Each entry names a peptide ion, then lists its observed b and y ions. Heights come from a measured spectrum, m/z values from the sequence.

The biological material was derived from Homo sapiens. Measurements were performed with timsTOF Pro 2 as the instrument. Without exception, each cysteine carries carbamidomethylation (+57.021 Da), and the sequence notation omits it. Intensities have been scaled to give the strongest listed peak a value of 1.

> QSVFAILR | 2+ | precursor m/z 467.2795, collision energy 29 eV
619.393[1.00] [y5]
472.324[0.80] [y4]
401.287[0.60] [y3]
805.493[0.51] [y7]
718.461[0.36] [y6]

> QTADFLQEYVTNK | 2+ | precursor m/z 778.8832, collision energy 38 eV
881.436[1.00] [y7]
416.178[0.30] [b4]
753.378[0.29] [y6]
362.203[0.28] [y3]
994.520[0.25] [y8]
261.156[0.25] [y2]
676.330[0.24] [b6]
1096.495[0.23] [b9]
933.431[0.23] [b8]
230.114[0.23] [b2]
563.246[0.23] [b5]
624.335[0.20] [y5]
461.272[0.19] [y4]
1141.589[0.18] [y9]
1256.616[0.14] [y10]
804.389[0.13] [b7]
1327.653[0.07] [y11]

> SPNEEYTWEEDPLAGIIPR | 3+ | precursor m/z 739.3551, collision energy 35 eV
626.398[1.00] [y6]
418.771[0.40] [y8^2]
428.178[0.36] [b4]
385.256[0.29] [y3]
821.331[0.29] [b7]
557.220[0.27] [b5]
555.361[0.26] [y5]
739.482[0.25] [y7]
836.535[0.24] [y8]
272.172[0.23] [y2]
1007.411[0.20] [b8]
720.284[0.19] [b6]
498.340[0.19] [y4]
951.562[0.18] [y9]
1080.605[0.18] [y10]
1136.453[0.16] [b9]
1209.647[0.16] [y11]
1380.523[0.12] [b11]
1265.496[0.10] [b10]
830.422[0.06] [y14^2]

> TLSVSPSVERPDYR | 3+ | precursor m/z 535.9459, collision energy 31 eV
603.299[1.00] [y10^2]
696.349[0.76] [y12^2]
338.182[0.71] [y2]
652.833[0.57] [y11^2]
511.257[0.38] [y8^2]
559.783[0.32] [y9^2]
401.239[0.25] [b4]
752.891[0.22] [y13^2]
550.262[0.22] [y4]
302.171[0.21] [b3]
528.788[0.19] [b10^2]
488.271[0.17] [b5]

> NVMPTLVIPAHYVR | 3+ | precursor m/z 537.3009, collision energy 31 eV
574.310[1.00] [y4]
633.372[0.73] [y11^2]
645.347[0.67] [y5]
698.892[0.65] [y12^2]
584.846[0.64] [y10^2]
345.159[0.58] [b3]
274.187[0.56] [y2]
855.484[0.56] [y7]
742.399[0.50] [y6]
1168.684[0.47] [y10]
1067.636[0.43] [y9]
437.251[0.38] [y3]
748.426[0.37] [y13^2]
954.552[0.37] [y8]
1265.736[0.31] [y11]

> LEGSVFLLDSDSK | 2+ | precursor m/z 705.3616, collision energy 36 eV
243.134[1.00] [b2]
436.204[0.83] [y4]
924.467[0.70] [y8]
664.315[0.60] [y6]
387.187[0.57] [b4]
551.231[0.51] [y5]
1023.536[0.47] [y9]
1167.589[0.44] [y11]
1110.568[0.43] [y10]
486.256[0.43] [b5]
777.399[0.42] [y7]

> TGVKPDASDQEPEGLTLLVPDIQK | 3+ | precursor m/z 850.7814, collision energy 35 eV
600.335[1.00] [y5]
699.404[0.92] [y6]
711.914[0.86] [y13^2]
564.762[0.84] [b11^2]
483.293[0.74] [b5]
500.241[0.61] [b10^2]
258.145[0.61] [b3]
999.474[0.59] [b10]
706.320[0.57] [b14^2]
756.389[0.54] [b8]
976.005[0.54] [b19^2]
812.488[0.52] [y7]
813.386[0.47] [b16^2]
926.470[0.44] [b18^2]
598.320[0.42] [b6]
503.282[0.41] [y4]
1139.703[0.39] [y10]
1026.619[0.38] [y9]
977.012[0.35] [y18^2]
1128.517[0.35] [b11]
1411.634[0.34] [b14]
1196.725[0.33] [y11]
871.416[0.32] [b9]
925.572[0.29] [y8]
869.928[0.28] [b17^2]
1354.612[0.05] [b13]
677.810[0.04] [b13^2]

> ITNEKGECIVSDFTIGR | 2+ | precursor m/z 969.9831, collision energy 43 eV
708.367[1.00] [y6]
458.225[0.98] [b4]
795.400[0.95] [y7]
593.341[0.86] [y5]
1007.552[0.48] [y9]
894.468[0.31] [y8]

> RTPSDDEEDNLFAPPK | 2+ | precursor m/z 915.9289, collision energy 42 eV
341.218[1.00] [y3]
1045.407[0.65] [b9]
801.337[0.56] [b7]
1159.450[0.27] [b10]
672.295[0.25] [b6]

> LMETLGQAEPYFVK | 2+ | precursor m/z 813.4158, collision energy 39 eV
475.222[1.00] [b4]
981.504[0.84] [y8]
245.132[0.80] [b2]
246.181[0.78] [y2]
374.174[0.69] [b3]
653.366[0.63] [y5]
844.423[0.51] [b8]
853.445[0.51] [y7]
782.408[0.44] [y6]
588.306[0.40] [b5]
973.466[0.37] [b9]
1252.657[0.30] [y11]
1381.700[0.28] [y12]
1151.609[0.26] [y10]
1038.526[0.20] [y9]
393.250[0.19] [y3]

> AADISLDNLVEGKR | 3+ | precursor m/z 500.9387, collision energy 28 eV
930.500[1.00] [y8]
465.754[0.74] [y8^2]
815.473[0.70] [y7]
622.354[0.67] [y11^2]
489.278[0.62] [y4]
258.108[0.57] [b3]
565.812[0.48] [y10^2]
679.867[0.44] [y12^2]
571.309[0.43] [b6]
588.346[0.42] [y5]
715.386[0.37] [y13^2]
522.296[0.35] [y9^2]
371.193[0.35] [b4]
800.378[0.32] [b8]
360.235[0.32] [y3]
701.430[0.27] [y6]
1043.584[0.24] [y9]
913.463[0.23] [b9]
1130.616[0.21] [y10]
1358.727[0.16] [y12]

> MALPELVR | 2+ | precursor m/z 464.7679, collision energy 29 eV
613.367[1.00] [y5]
516.314[0.32] [y4]
726.451[0.19] [y6]
387.271[0.18] [y3]
797.488[0.12] [y7]
316.169[0.11] [b3]

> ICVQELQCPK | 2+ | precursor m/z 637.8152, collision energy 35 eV
532.255[1.00] [y4]
373.190[0.97] [b3]
501.249[0.86] [b4]
630.292[0.78] [b5]
274.122[0.77] [b2]
1161.539[0.72] [y9]
645.339[0.70] [y5]
404.196[0.68] [y3]
902.440[0.67] [y7]
774.381[0.62] [y6]
1001.508[0.60] [y8]
743.376[0.49] [b6]
871.434[0.40] [b7]

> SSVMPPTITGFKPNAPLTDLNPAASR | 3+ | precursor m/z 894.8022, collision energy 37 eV
1139.613[1.00] [y22^2]
1091.087[0.93] [y21^2]
1140.091[0.87] [b22^2]
971.487[0.85] [b10]
502.233[0.83] [b5]
405.180[0.62] [b4]
1091.564[0.62] [b21^2]
813.417[0.62] [b8]
1205.133[0.58] [y23^2]
944.480[0.54] [y9]
1034.543[0.54] [b20^2]
1436.749[0.53] [y14]
869.963[0.49] [b17^2]
1154.616[0.47] [y11]
843.432[0.45] [y8]
728.405[0.37] [y7]
718.878[0.23] [y14^2]
700.333[0.06] [b7]